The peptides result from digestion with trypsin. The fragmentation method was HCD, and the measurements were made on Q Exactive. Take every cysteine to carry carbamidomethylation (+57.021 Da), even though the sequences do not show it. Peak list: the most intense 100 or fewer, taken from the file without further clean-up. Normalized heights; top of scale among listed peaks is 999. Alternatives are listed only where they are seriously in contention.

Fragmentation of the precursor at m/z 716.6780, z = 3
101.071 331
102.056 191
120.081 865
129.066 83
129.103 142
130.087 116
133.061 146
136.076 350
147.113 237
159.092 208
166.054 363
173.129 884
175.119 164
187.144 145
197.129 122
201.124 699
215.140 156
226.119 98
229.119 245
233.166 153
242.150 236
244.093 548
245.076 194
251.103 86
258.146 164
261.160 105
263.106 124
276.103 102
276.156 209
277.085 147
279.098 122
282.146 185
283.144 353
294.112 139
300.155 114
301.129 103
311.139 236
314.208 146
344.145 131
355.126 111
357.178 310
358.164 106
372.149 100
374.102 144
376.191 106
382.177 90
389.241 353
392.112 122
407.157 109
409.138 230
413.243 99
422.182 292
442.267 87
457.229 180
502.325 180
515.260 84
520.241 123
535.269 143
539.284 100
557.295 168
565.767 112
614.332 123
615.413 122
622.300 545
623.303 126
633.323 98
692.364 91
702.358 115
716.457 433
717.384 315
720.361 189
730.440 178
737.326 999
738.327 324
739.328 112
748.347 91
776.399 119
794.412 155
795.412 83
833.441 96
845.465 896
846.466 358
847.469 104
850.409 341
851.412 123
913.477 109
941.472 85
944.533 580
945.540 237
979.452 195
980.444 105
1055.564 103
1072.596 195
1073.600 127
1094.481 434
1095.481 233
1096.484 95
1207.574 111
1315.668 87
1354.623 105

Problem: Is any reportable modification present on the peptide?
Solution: No, nothing to report.

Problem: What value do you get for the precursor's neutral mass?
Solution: Multiplying (m/z − 1.00728) by 3 gives a neutral mass of 2147.012 Da.

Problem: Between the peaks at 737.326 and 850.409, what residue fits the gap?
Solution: Difference 113.083, in line with leucine or isoleucine (L/I) (residue mass 113.084).

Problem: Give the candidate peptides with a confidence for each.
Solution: FYAPTTIFIDEIDSICSR
Confidence in the match: probable

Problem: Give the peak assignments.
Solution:
y6 737.326
Imm-F 120.081
y5 622.300
y9 1094.481
a2 283.144
Imm-Y 136.076
y7 850.409
y6+i 738.327
y3 422.182
b2 311.139
y9+i 1095.481
y8 979.452
Imm-E 102.056
int(PTT-H2O) 282.146
y1 175.119
b7 794.412
y4 535.269
y5+i 623.303
y7+i 851.412
b7-H2O 776.399
int(PTT) 300.155
y6+2i 739.328
y10 1207.574
a8 913.477
int(IDE) 358.164
y11 1354.623
int(PTTI) 413.243
y9+2i 1096.484
b3 382.177
b8 941.472
b7+i 795.412

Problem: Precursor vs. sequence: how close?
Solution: The error is -5.7 ppm relative to the theoretical m/z of 716.6821.

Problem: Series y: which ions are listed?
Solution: y1, y3, y4, y5, y6, y7, y8, y9, y10 and y11.